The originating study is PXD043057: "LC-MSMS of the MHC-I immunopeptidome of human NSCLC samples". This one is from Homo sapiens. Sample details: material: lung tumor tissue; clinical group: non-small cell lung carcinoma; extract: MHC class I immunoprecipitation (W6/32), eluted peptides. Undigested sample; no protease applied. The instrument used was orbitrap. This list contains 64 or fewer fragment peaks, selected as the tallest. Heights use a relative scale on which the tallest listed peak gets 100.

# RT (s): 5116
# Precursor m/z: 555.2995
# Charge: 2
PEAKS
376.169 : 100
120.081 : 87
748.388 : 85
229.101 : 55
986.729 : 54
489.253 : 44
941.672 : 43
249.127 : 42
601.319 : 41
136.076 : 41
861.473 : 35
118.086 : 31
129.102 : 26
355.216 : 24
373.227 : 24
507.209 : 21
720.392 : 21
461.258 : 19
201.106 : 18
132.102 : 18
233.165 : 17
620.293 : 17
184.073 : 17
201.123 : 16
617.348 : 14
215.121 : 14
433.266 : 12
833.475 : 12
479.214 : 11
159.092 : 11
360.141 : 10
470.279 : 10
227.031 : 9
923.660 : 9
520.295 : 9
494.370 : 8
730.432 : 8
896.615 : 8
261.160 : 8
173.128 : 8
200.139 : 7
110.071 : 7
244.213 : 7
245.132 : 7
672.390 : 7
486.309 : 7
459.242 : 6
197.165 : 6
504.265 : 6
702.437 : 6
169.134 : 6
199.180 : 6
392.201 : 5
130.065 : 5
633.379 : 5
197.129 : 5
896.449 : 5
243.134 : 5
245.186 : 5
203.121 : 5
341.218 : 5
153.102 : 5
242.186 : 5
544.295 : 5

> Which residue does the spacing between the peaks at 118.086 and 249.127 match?
Delta = 131.041; match: methionine (M) (residue mass 131.040).

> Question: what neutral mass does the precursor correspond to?
The m/z less the proton mass (1.00728), all multiplied by 2, is 1108.584 Da.

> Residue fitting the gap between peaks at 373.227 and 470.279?
The residue matching the gap of 97.052 is proline (P), residue mass 97.053.

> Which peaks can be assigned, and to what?
y1 at 118.086, y2 at 249.127, b2 at 242.186, b3 at 373.227, b4 at 470.279, b5 at 601.319, b6 at 748.388, b7 at 861.473, b3-H2O at 355.216, a6 at 720.392, a7 at 833.475, internal MPM at 360.141, internal PMF at 376.169, internal MFI at 392.201, internal PMFI at 489.253, internal MPMF at 507.209, internal PMFIM at 620.293, Imm-F at 120.081

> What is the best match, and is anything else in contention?
KLMPMFIMV
ID confidence: confident

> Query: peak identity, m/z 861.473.
Identity of m/z 861.473: b7 - the first 7 residues (KLMPMFI), charge 1+.